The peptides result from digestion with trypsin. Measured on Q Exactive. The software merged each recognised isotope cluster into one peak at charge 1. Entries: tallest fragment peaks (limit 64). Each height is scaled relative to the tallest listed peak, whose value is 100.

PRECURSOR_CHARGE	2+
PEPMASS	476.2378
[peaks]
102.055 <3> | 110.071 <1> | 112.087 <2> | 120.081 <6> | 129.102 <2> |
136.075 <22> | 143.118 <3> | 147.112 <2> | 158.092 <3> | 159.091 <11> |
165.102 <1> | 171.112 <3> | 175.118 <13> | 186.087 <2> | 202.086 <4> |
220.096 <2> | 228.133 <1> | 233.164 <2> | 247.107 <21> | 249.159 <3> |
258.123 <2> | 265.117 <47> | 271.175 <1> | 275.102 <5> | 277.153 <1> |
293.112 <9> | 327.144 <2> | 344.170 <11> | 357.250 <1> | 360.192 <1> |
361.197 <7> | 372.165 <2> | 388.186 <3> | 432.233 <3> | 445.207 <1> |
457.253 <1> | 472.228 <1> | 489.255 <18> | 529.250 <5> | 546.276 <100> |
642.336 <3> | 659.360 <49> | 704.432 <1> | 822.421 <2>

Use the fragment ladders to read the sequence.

The precursor has m/z 476.2378 and charge 2+, which gives a neutral mass of 950.461 Da.

Reading from the C-terminal end, the y series starts at water plus a proton (19.018):
y1 175.118: +156.100 = R
y2 361.197: +186.079 = W
y3 432.233: +71.036 = A
y4 489.255: +57.022 = G
y5 546.276: +57.021 = G
y6 659.360: +113.084 = L/I
y7 822.421: +163.061 = Y
Subtract the last y ion from the whole peptide (MH+): 129.05 = E

The peptide in the match is EYLGGAWR, at 950.461 Da by calculation. Telling L from I takes more than these masses.

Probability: 0.99
What each peak is: 102.055 a1 | 112.087 R-17 immonium | 136.075 Y immonium | 143.118 internal-LG-28 | 158.092 y1-17 | 159.091 W immonium | 171.112 internal-LG | 175.118 y1 | 186.087 internal-GGA | 228.133 internal-LGG | 249.159 internal-YL-28 | 258.123 internal-AW | 265.117 a2 | 275.102 b2-18 | 277.153 internal-YL | 293.112 b2 | 344.170 y2-17 | 361.197 y2 | 372.165 internal-GGAW | 388.186 b3-18 | 432.233 y3 | 445.207 b4-18 | 472.228 y4-17 | 489.255 y4 | 529.250 y5-17 | 546.276 y5 | 642.336 y6-17 | 659.360 y6 | 822.421 y7